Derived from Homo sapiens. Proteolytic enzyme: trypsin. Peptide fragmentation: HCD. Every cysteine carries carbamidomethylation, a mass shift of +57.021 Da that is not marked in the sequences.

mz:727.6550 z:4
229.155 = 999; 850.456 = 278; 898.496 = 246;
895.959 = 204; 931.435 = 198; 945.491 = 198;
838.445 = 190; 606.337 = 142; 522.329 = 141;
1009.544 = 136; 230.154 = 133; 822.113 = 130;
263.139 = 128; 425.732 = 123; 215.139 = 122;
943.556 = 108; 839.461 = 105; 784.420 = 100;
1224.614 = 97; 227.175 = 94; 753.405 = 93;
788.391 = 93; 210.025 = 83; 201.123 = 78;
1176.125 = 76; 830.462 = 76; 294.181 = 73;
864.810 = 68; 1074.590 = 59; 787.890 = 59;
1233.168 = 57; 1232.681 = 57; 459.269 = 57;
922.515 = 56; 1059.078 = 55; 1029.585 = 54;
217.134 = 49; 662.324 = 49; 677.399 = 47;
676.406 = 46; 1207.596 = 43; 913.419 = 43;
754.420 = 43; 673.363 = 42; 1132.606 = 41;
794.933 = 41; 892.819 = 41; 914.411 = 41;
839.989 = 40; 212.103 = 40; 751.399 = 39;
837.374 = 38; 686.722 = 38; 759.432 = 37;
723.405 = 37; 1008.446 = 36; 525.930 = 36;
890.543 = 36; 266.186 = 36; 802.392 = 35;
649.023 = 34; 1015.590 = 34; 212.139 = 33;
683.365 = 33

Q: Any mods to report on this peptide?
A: None.

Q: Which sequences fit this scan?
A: TITKLSFVKVDSHFRQGIPFFGQVR
Confidence: confident

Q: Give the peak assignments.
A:
internal LS	201.12
b2	215.14
y7²⁺	425.73
y4	459.27
y5	606.34
b17³⁺	649.02
y17³⁺	673.36
b18³⁺	686.72
p-NH3⁴⁺	723.41
y6	753.41
y20³⁺	784.42
y13²⁺	794.93
y21³⁺	822.11
y14²⁺	838.45
y7	850.46
y22³⁺	864.81
b8	890.54
y15²⁺	895.96
y23³⁺	898.50
y16²⁺	945.49
y17²⁺	1009.54
b18²⁺	1029.59
y18²⁺	1059.08
y19²⁺	1132.61
y20²⁺	1176.13
y21²⁺	1232.68

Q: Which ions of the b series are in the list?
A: b2, b8, b17 and b18.